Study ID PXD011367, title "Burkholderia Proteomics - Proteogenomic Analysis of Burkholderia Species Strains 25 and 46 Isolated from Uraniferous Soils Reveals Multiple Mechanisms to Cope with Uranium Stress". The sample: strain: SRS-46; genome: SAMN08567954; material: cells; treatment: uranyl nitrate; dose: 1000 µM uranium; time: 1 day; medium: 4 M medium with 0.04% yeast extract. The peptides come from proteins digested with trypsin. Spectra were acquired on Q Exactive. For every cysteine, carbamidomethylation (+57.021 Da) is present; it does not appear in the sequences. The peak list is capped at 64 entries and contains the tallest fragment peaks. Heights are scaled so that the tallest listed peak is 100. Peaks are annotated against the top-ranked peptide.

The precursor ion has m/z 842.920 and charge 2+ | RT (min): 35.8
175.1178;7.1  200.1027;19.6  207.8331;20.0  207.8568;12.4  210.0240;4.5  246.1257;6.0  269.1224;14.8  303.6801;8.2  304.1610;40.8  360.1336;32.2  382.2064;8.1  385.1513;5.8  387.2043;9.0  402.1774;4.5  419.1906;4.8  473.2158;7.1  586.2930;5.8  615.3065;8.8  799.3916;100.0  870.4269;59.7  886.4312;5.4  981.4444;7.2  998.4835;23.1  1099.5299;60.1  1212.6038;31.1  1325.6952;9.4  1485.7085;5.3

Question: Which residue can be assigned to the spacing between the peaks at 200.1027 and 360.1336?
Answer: The separation is 160.0309, consistent with cysteine (C) with carbamidomethylation at residue mass 160.0306.

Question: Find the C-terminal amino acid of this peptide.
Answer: Arginine (R).

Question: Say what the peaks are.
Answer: 175.1178 y(1) +R, 304.1610 y(2) +E, 419.1906 y(3) +D, 615.3065 y(5) +PV, 799.3916 y(7) +PS, 870.4269 y(8) +A, 998.4835 y(9) +Q, 1099.5299 y(10) +T, 1212.6038 y(11) +L, 1325.6952 y(12) +L, 1485.7085 y(13) +C, 200.1027 b(2) +AQ, 360.1336 b(3) +C, 473.2158 b(4) +L, 586.2930 b(5) +L, 886.4312 b(8) +TQA, 981.4444 y(9)-NH3, 387.2043 internal CLL, 402.1774 internal QCL

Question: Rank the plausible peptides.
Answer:
* AQCLLTQAPSPVDER: very strong